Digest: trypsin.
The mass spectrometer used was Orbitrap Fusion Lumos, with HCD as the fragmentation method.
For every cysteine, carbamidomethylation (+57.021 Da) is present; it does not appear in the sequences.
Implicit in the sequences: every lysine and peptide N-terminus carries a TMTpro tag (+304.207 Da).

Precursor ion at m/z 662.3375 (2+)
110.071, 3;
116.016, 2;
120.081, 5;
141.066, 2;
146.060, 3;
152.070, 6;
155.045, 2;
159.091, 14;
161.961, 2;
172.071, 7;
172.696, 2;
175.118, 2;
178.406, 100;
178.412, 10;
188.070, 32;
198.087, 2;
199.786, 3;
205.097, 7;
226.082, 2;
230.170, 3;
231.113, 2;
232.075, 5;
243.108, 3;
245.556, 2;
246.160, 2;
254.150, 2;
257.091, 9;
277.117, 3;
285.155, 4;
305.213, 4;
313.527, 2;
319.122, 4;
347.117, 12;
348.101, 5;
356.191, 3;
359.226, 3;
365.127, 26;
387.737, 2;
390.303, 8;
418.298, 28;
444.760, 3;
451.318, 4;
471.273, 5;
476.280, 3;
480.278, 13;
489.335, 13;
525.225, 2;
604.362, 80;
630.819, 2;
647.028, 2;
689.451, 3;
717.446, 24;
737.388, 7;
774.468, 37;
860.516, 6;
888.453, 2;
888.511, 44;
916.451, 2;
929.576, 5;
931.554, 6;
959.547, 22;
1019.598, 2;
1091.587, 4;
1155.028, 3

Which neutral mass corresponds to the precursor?
1322.660 Da. Working: subtract the proton mass 1.00728 from the m/z, then multiply by 2.

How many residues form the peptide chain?
Residue count: 9.

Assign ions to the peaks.
  159.091 immonium W
  172.071 int. GN
  205.097 y1
  232.075 int. AC
  243.108 int. GNA
  285.155 int. LGN
  305.213 tag ion
  347.117 y2-H2O
  356.191 int. LGNA
  365.127 y2
  390.303 a1
  418.298 b1
  489.335 b2
  604.362 b3
  689.451 a4
  717.446 b4
  774.468 b5
  860.516 a6
  888.511 b6
  931.554 a7
  959.547 b7

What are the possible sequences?
  IADLGNACW [0.99]

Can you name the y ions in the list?
y1 and y2.

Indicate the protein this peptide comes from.
SRSF protein kinase 1 (SRPK1, Q96SB4), residues 495 to 503 (other genes whose proteins hold it: 2).

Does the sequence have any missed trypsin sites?
None present.

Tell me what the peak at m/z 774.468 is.
The ion at m/z 774.468 is b5, corresponding to the first 5 residues (IADLG), charge 1+.